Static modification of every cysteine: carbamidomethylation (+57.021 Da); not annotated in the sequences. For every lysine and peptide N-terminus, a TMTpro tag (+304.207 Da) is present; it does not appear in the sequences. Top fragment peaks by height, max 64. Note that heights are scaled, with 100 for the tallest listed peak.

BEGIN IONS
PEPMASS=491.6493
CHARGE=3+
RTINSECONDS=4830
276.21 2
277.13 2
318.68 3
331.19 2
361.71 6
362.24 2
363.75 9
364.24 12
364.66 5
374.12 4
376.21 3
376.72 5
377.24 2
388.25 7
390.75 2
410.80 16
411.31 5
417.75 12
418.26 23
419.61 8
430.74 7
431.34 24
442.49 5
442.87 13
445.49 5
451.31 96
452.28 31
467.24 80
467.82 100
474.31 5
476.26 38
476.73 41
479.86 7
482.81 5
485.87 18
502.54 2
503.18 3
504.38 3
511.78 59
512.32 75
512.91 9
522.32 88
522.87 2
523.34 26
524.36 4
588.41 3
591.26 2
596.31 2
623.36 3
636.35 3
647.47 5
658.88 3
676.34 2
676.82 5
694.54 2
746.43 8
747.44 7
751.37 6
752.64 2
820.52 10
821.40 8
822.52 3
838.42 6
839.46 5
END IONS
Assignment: LGIYSLAK
Confidence: 0.99
Also possible: nothing close
Calculated monoisotopic mass: 1471.9259 Da; Error: +0.1 ppm; Backbone bonds with an ion: 6 of 7; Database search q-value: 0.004; Observed mass: 1471.926 Da
Identified fragments: 451.31 [y1 +K]; 522.32 [y2 +A]; 361.71 [y4(2+) +SL]; 418.26 [b1 +L]; 588.41 [b3 +GI]; 751.37 [b4 +Y]; 838.42 [b5 +S]; 476.73 [b6(2+) +L]; 511.78 [b7(2+) +A]; 820.52 [b5-18]; 410.80 [b5-18(2+)]; 467.24 [b6-18(2+)]; 485.87 [p-18(3+)]; 452.28 [y1 isotope]

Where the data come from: The specimen is from Streptomyces formicae. Recorded for this sample: material: whole-cell biomass; medium: SFM agar; time: 5 days growth. The protease here was trypsin. Measured on Orbitrap Eclipse (CID). Fragment tolerance: 0.5 m/z.